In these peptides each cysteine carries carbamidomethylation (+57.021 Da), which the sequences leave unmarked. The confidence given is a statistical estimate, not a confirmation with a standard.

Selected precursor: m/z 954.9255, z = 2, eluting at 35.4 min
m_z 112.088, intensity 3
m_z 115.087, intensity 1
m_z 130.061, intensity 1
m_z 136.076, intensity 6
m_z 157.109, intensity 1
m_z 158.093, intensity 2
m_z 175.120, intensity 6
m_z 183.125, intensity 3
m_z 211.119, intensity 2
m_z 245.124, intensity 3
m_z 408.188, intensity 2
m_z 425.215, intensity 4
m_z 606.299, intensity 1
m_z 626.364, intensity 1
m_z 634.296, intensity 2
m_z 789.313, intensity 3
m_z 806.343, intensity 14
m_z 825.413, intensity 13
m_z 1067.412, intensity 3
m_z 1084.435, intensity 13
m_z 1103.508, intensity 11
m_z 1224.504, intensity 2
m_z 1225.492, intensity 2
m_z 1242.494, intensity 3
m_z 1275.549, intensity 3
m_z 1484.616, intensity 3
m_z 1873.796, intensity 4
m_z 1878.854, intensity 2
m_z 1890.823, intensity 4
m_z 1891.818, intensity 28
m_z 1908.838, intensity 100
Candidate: RAYNEGDYDASIEYSR, probable
Modifications: none | Cleavages seen: 6 of 15 | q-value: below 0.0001 | Source protein: DUF4398 domain-containing protein (HMPREF9195_01441, A0AA87NM54) | Measured neutral mass: 1907.836 Da | Order not fixed by the main ion series: R1-E5, G6-D7, Y8-D9, A10-S11, I12-E13, Y14-S15
Peak assignments: 175.120 y1, 425.215 y3, 825.413 y7, 1103.508 y9, 1275.549 y11, 634.296 b5, 806.343 b7, 1084.435 b9, 1242.494 b11, 1484.616 b13, 157.109 y1-H2O, 158.093 y1-NH3, 245.124 y2-NH3, 408.188 y3-NH3, 211.119 b2-NH3, 789.313 b7-NH3, 1067.412 b9-NH3, 1224.504 b11-H2O, 1225.492 b11-NH3, 606.299 a5, 1908.838 prec, 112.088 imm. R-NH3, 136.076 imm. Y

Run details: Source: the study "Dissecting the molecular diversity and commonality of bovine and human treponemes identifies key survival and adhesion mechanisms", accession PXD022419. Sample conditions: material: cell pellet. Digestion: trypsin. Spectra from Q Exactive.